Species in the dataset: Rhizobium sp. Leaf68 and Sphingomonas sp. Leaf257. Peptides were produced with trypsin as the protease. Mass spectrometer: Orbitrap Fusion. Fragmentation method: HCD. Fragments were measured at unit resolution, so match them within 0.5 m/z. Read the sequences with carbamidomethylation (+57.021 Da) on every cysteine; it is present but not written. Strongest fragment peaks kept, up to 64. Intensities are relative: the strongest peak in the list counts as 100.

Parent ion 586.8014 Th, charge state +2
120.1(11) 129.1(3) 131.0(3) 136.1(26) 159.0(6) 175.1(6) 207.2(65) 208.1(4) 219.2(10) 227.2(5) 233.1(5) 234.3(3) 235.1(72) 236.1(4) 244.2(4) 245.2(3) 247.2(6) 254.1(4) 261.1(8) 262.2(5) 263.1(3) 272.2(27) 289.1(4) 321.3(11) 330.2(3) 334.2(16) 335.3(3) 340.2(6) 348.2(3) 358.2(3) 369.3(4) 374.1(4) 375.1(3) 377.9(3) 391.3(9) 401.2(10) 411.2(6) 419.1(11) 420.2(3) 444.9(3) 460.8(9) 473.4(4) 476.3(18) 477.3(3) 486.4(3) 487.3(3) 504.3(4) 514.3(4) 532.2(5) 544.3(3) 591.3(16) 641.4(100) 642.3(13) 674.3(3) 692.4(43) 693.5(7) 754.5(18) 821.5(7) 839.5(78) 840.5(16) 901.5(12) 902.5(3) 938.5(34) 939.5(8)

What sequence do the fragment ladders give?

A precursor at m/z 586.8014 with charge 2+ means a neutral mass of 1171.588 Da.

y series, read from the C-terminus, starting from water plus a proton (19.018):
y1 175.1: +156.1 = R
y2 262.2: +87.1 = S
y4 476.3: +214.1 = a gap, perhaps D + V, or L/I + T
y5 591.3: +115.0 = D
y6 692.4: +101.1 = T
y7 839.5: +147.1 = F
y8 938.5: +99.0 = V
How far from the last y ion to MH+? 234.1 = a gap, perhaps A + Y, or F + S, or H + P, or M(+15.99) + S

The b ladder begins at 1.007 (a proton) and is read from the N-terminus:
b2 235.1: +234.1 = a gap, perhaps A + Y, or F + S, or H + P, or M(+15.99) + S
b3 334.2: +99.1 = V

Putting the steps together: [234.1 Da]VFTD[214.1 Da]SR. This is not a full sequence.

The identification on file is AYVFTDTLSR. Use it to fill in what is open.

234.1 Da is AY, whose residues add up to 234.100.
214.1 Da is TL, whose residues add up to 214.132.
The peptide's calculated mass is 1171.587 Da.

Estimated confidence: 99%
Fragment annotation: 120.1 -> imm. F; 136.1 -> imm. Y; 175.1 -> y1+; 207.2 -> a2+; 235.1 -> b2+; 244.2 -> y2-H2O+; 262.2 -> y2+; 334.2 -> b3+; 358.2 -> y3-NH3+; 460.8 -> y8-H2O++; 476.3 -> y4+; 477.3 -> y4+ iso1; 591.3 -> y5+; 674.3 -> y6-H2O+; 692.4 -> y6+; 693.5 -> y6+ iso1; 821.5 -> y7-H2O+; 839.5 -> y7+; 840.5 -> y7+ iso1; 938.5 -> y8+; 939.5 -> y8+ iso1